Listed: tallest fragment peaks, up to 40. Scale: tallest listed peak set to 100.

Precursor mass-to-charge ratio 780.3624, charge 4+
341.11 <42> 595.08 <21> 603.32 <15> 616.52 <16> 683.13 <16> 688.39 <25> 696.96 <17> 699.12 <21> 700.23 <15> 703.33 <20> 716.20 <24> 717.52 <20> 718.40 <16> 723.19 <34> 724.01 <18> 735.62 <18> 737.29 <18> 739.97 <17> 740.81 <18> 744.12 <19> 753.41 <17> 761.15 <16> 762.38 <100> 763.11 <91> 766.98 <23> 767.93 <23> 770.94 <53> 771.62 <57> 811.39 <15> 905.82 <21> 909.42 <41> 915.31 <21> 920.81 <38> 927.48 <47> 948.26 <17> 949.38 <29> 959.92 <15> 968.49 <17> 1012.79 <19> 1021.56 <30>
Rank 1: SPQKPAPPADQASTSSASTSGSGSGSSSM[+15.9949]QPPK (probable, 90%)
Mods: oxidation on M29
Formula: C125H204N38O53S
Intensity explained: 24%
Bond coverage: 8 of 32
From protein: Polycomb protein Su(z)12 (Su(z)12, Q9NJG9)
Protein's organism: Drosophila melanogaster
Residues the ladder does not order: S1-A12, S13-A17, S18-T19, G21-G23, S24-S27, M29-Q30, P31-K33
Peak assignments:
341.11	y3
595.08	b12++
616.52	y5
688.39	b7-H2O
703.33	y6
766.98	b16-H2O++
811.39	b17++
905.82	b19++
949.38	b20++
968.49	b21-H2O++
1021.56	y10

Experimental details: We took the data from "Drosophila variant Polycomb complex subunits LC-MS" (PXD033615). Material from Drosophila melanogaster was analysed. Sample conditions: material: embryo nuclear extract; time: 12 to 24 h embryos; treatment: bait Ez and Jarid2 (split-tag); genotype: split-tag transgenic line; method: split-tag affinity purification. enzyme=trypsin. The data were collected using CID fragmentation. MS2 resolution: low (0.5 m/z tolerance).